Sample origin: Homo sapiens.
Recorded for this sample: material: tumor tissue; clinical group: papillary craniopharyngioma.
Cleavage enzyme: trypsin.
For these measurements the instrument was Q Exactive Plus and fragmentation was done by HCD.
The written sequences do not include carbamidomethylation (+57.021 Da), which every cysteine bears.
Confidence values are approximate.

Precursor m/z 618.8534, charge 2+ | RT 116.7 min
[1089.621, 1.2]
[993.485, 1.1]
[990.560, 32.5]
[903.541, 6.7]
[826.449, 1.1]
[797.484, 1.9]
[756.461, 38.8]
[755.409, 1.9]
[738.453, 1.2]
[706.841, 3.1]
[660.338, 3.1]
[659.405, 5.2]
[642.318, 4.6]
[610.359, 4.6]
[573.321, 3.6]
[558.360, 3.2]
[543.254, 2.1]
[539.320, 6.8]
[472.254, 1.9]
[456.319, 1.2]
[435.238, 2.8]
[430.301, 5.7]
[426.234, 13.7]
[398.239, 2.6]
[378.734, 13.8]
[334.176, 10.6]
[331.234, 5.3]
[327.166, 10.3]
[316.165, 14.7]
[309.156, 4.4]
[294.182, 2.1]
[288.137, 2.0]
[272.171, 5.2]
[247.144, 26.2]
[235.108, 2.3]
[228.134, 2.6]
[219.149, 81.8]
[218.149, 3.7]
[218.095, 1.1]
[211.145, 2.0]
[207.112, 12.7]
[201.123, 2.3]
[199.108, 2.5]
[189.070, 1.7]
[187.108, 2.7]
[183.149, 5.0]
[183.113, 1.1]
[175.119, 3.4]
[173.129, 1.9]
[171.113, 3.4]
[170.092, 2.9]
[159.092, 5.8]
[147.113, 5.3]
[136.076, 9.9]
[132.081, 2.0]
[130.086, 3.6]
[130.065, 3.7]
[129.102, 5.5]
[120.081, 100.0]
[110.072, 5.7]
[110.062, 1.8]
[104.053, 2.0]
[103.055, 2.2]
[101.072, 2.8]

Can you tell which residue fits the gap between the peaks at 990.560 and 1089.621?
The spacing of 99.061 matches valine (V), whose residue mass is 99.068.

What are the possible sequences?
FVSFPTQVLAK (0.99)

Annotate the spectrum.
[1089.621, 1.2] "y10"
[993.485, 1.1] "?"
[990.560, 32.5] "y9"
[903.541, 6.7] "?"
[826.449, 1.1] "?"
[797.484, 1.9] "?"
[756.461, 38.8] "y7"
[755.409, 1.9] "?"
[738.453, 1.2] "y7-H2O"
[706.841, 3.1] "?"
[660.338, 3.1] "?"
[659.405, 5.2] "y6"
[642.318, 4.6] "?"
[610.359, 4.6] "?"
[573.321, 3.6] "?"
[558.360, 3.2] "y5"
[543.254, 2.1] "?"
[539.320, 6.8] "int(PTQVL)"
[472.254, 1.9] "?"
[456.319, 1.2] "?"
[435.238, 2.8] "?"
[430.301, 5.7] "y4"
[426.234, 13.7] "int(PTQV)"
[398.239, 2.6] "?"
[378.734, 13.8] "y7++"
[334.176, 10.6] "b3"
[331.234, 5.3] "y3"
[327.166, 10.3] "int(PTQ)"
[316.165, 14.7] "b3-H2O"
[309.156, 4.4] "int(PTQ-H2O)"
[294.182, 2.1] "?"
[288.137, 2.0] "?"
[272.171, 5.2] "?"
[247.144, 26.2] "b2"
[235.108, 2.3] "int(SF)"
[228.134, 2.6] "int(QV)"
[219.149, 81.8] "a2"
[218.149, 3.7] "y2"
[218.095, 1.1] "?"
[211.145, 2.0] "?"
[207.112, 12.7] "int(SF-CO)"
[201.123, 2.3] "y2-NH3"
[199.108, 2.5] "int(PT)"
[189.070, 1.7] "?"
[187.108, 2.7] "int(VS)"
[183.149, 5.0] "?"
[183.113, 1.1] "?"
[175.119, 3.4] "?"
[173.129, 1.9] "?"
[171.113, 3.4] "int(PT-CO)"
[170.092, 2.9] "?"
[159.092, 5.8] "?"
[147.113, 5.3] "y1"
[136.076, 9.9] "?"
[132.081, 2.0] "?"
[130.086, 3.6] "y1-NH3"
[130.065, 3.7] "?"
[129.102, 5.5] "y1-H2O"
[120.081, 100.0] "imm. F"
[110.072, 5.7] "?"
[110.062, 1.8] "?"
[104.053, 2.0] "?"
[103.055, 2.2] "?"
[101.072, 2.8] "imm. Q"

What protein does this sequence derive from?
Adenosine 3'-phospho 5'-phosphosulfate transporter 1 (SLC35B2, Q8TB61), residues 206 to 216.

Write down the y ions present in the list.
y1, y2, y3, y4, y5, y6, y7, y9 and y10.

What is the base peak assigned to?
m/z: 120.081 | Ion: imm. F | Description: the immonium ion of phenylalanine

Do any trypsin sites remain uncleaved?
Zero.